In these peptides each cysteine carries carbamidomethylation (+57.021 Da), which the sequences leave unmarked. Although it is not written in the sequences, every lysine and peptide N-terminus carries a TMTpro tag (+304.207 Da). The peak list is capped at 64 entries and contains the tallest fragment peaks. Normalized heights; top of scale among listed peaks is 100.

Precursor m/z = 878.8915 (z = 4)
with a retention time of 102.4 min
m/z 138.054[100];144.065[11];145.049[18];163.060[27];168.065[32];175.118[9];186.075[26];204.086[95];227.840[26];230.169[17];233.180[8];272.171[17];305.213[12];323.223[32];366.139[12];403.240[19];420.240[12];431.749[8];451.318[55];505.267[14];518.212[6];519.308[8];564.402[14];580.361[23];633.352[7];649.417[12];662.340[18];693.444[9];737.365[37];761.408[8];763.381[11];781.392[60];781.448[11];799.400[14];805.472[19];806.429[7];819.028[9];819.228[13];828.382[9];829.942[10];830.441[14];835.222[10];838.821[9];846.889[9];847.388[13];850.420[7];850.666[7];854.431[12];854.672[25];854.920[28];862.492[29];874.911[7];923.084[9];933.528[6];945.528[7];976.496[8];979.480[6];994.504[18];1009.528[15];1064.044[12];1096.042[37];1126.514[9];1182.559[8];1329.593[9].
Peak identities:
451.318: y1
580.361: y2
805.472: y4
403.240: y4(2+)
862.492: y5
431.749: y5(2+)
1009.528: y6
505.267: y6(2+)
420.240: b1
519.308: b2
633.352: b3
979.480: b6
1126.514: b7
945.528: y6-CH4SO
138.054: HexNAc fragment
144.065: HexNAc fragment
168.065: HexNAc-2H2O
186.075: HexNAc-H2O
204.086: HexNAc
366.139: HexHexNAc
994.504: Y0(2+)
1096.042: Y1(2+)
305.213: intact tag
Proposed peptides: {"DVNCSVM(+15.99)GPQEK, glycosylated (about 1525 Da of glycan, composition uncertain)": "90%"}
Precursor neutral mass: 3511.537 Da

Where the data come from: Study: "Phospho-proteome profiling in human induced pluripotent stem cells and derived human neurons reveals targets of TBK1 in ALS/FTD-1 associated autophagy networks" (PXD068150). Species sampled: Homo sapiens. The sample: method: TMTpro 18-plex, Orbitrap HCD MS2. Peptides were produced with trypsin as the protease. Fragmentation technique: HCD.